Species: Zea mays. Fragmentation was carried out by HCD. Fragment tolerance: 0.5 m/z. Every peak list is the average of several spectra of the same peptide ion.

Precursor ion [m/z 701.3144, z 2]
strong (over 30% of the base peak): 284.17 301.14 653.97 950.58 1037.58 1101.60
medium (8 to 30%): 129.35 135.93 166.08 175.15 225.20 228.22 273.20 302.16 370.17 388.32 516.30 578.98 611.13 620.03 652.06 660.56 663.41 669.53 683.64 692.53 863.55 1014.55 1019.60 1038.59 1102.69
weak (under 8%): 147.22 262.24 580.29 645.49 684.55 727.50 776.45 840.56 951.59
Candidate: YHSSSLFGM(ox)NSR, firm, 99%
Mods: oxidation on M9; Residues the ladder does not order: G8-N10
Assignments:
175.15 → y1+
262.24 → y2+
580.29 → y5+
727.50 → y6+
840.56 → y7+
1014.55 → y9+
1101.60 → y10+
620.03 → y11++
301.14 → b2+
388.32 → b3+
370.17 → b3-H2O+
273.20 → a2+
692.53 → precursor-H2O++
1102.69 → y10+ iso1